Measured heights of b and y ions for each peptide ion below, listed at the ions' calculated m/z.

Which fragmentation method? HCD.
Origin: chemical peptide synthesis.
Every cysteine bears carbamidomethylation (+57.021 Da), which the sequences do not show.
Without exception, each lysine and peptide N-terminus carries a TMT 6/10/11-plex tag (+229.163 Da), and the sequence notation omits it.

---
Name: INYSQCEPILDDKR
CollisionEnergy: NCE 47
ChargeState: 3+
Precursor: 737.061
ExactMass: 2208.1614
mass_to_charge: [175.119, 266.692, 324.206, 343.254, 438.261, 457.297, 532.377, 543.329, 620.361, 647.404, 707.393, 762.431, 835.451, 875.515, 988.599, 995.482, 1085.652, 1124.524]
rel_int: [65, 54, 14, 70, 3, 100, 54, 6, 42, 14, 25, 3, 13, 3, 1, 3, 6, 3]
ann: ["y1", "y2²⁺", "y3²⁺", "b1", "y5²⁺", "b2", "y2", "y7²⁺", "b3", "y3", "b4", "y4", "b5", "y5", "y6", "b6", "y7", "b7"]

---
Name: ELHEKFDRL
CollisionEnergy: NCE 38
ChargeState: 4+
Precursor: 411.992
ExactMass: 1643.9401
mass_to_charge: [132.102, 288.203, 305.182, 359.213, 365.890, 369.703, 391.891, 403.230, 429.585, 453.255, 454.282, 472.297, 518.803, 550.298, 587.333, 609.356, 643.875, 679.379]
rel_int: [1, 18, 15, 100, 3, 5, 10, 4, 1, 18, 21, 73, 39, 11, 8, 6, 1, 1]
ann: ["y1", "y2", "b3²⁺", "b1", "b5³⁺", "b4²⁺", "y7³⁺", "y3", "y8³⁺", "b7³⁺", "y5²⁺", "b2", "y6²⁺", "y4", "y7²⁺", "b3", "y8²⁺", "b7²⁺"]

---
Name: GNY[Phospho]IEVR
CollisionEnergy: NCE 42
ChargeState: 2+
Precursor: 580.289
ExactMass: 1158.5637
mass_to_charge: [175.119, 274.187, 287.192, 401.235, 403.230, 516.314, 644.264, 757.348, 759.344, 873.387, 886.391]
rel_int: [100, 100, 11, 35, 6, 4, 51, 19, 4, 3, 25]
ann: ["y1", "y2", "b1", "b2", "y3", "y4", "b3", "b4", "y5", "y6", "b5"]

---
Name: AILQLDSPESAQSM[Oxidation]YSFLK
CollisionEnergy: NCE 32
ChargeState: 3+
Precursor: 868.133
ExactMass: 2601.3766
mass_to_charge: [376.276, 489.360, 527.375, 636.428, 655.434, 723.460, 768.518, 883.545, 886.524, 970.577, 1033.559, 1120.591, 1196.672, 1354.742, 1482.800]
rel_int: [100, 50, 20, 30, 30, 50, 20, 40, 40, 80, 10, 30, 20, 10, 10]
ann: ["y1", "y2", "b3", "y3", "b4", "y4", "b5", "b6", "y5", "b7", "y6", "y7", "b9", "b11", "b12"]

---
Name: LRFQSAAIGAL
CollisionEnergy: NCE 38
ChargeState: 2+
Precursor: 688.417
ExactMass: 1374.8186
mass_to_charge: [132.102, 203.139, 260.160, 343.254, 373.245, 431.261, 444.282, 466.779, 499.355, 502.298, 558.840, 587.351, 622.869, 646.424, 730.409, 774.482, 861.514, 932.552, 1003.589, 1033.579, 1116.673, 1173.694, 1244.731]
rel_int: [26, 15, 6, 3, 3, 8, 2, 40, 3, 100, 38, 90, 25, 2, 1, 2, 3, 10, 32, 1, 6, 9, 2]
ann: ["y1", "y2", "y3", "b1", "y4", "b5²⁺", "y5", "b6²⁺", "b2", "b7²⁺", "b8²⁺", "b9²⁺", "b10²⁺", "b3", "y8", "b4", "b5", "b6", "b7", "y10", "b8", "b9", "b10"]

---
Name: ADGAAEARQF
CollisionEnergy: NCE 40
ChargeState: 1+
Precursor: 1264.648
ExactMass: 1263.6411
mass_to_charge: [166.086, 294.145, 301.207, 416.234, 450.246, 473.256, 521.283, 544.293, 615.330, 650.326, 721.363, 744.373, 815.410, 849.421, 971.511]
rel_int: [3, 8, 34, 100, 11, 54, 57, 86, 62, 5, 4, 71, 23, 83, 14]
ann: ["y1", "y2", "b1", "b2", "y3", "b3", "y4", "b4", "b5", "y5", "y6", "b6", "b7", "y8", "b8"]

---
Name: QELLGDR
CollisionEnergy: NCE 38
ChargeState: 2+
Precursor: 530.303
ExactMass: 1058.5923
mass_to_charge: [175.119, 290.146, 347.167, 358.229, 460.251, 487.271, 573.336, 600.355, 702.378, 713.440, 770.461, 885.488]
rel_int: [100, 2, 6, 18, 6, 38, 15, 36, 9, 17, 7, 30]
ann: ["y1", "y2", "y3", "b1", "y4", "b2", "y5", "b3", "y6", "b4", "b5", "b6"]

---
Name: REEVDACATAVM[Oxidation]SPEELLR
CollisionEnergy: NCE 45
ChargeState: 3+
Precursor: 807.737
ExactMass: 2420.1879
mass_to_charge: [175.119, 193.639, 258.161, 288.203, 322.682, 372.216, 378.716, 386.271, 401.287, 429.730, 465.248, 515.314, 530.330, 545.263, 580.782, 631.306, 644.357, 659.372, 666.824, 743.425, 756.425, 843.457, 858.452, 929.489, 990.492, 1089.520, 1160.557, 1261.646, 1332.641]
rel_int: [38, 2, 4, 6, 21, 4, 2, 7, 13, 100, 15, 3, 18, 36, 14, 8, 10, 8, 4, 5, 26, 22, 43, 12, 1, 4, 3, 2, 2]
ann: ["y1", "b1²⁺", "b2²⁺", "y2", "b3²⁺", "b4²⁺", "y6²⁺", "b1", "y3", "b5²⁺", "b6²⁺", "b2", "y4", "b7²⁺", "b8²⁺", "b9²⁺", "b3", "y5", "b10²⁺", "b4", "y6", "y7", "b5", "b6", "y8", "b7", "b8", "y11", "b10"]

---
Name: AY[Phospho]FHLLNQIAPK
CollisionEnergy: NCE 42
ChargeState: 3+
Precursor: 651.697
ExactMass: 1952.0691
mass_to_charge: [237.168, 301.207, 376.276, 414.686, 471.228, 473.328, 527.770, 544.237, 544.366, 584.791, 648.821, 657.450, 691.305, 785.508, 828.364, 899.551, 941.448, 1054.532, 1168.575]
rel_int: [3, 4, 39, 100, 21, 84, 7, 10, 30, 17, 5, 6, 18, 2, 18, 3, 3, 1, 1]
ann: ["y2²⁺", "b1", "y1", "b4²⁺", "b5²⁺", "y2", "b6²⁺", "b2", "y3", "b7²⁺", "b8²⁺", "y4", "b3", "y5", "b4", "y6", "b5", "b6", "b7"]